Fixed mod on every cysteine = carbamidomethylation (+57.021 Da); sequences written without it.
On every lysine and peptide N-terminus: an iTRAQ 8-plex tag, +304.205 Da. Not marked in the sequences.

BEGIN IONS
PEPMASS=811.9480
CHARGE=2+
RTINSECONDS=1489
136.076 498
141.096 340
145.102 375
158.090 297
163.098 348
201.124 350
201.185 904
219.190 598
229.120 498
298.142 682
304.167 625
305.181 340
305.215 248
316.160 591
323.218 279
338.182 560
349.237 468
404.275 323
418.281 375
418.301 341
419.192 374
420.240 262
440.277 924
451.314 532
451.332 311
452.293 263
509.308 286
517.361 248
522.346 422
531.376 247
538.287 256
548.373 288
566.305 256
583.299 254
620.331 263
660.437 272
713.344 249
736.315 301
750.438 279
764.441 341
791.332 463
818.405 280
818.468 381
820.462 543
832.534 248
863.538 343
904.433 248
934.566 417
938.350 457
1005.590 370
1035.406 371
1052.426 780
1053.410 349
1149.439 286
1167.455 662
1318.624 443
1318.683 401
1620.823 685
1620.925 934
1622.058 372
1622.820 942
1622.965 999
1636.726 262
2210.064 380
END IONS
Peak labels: 338.182 is y2 +YR; 736.315 is y6; 418.301 is b1 +L; 531.376 is b2 +I; 660.437 is b3 +E; 158.090 is y1-NH3; 136.076 is Imm-Y; 305.215 is whole tag
Candidate sequences:
1. LIENLPEGDYR: 90%
Molecular formula: C65[13C]7H115N18[15N]O23
Calculated monoisotopic mass: 1621.8618 Da
Precursor mass error: +12.1 ppm
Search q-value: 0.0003
Stretches of unproven order: N4-L5, P6-D9, Y10-R11

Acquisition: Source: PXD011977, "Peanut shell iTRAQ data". This sample is of Arachis hypogaea origin. The sample: run type: fraction series; material: shell; extract: high-pH reversed-phase peptide fraction; itraq channels: mixed treatment conditions. Digestion: trypsin. The measurements were made on TripleTOF 5600.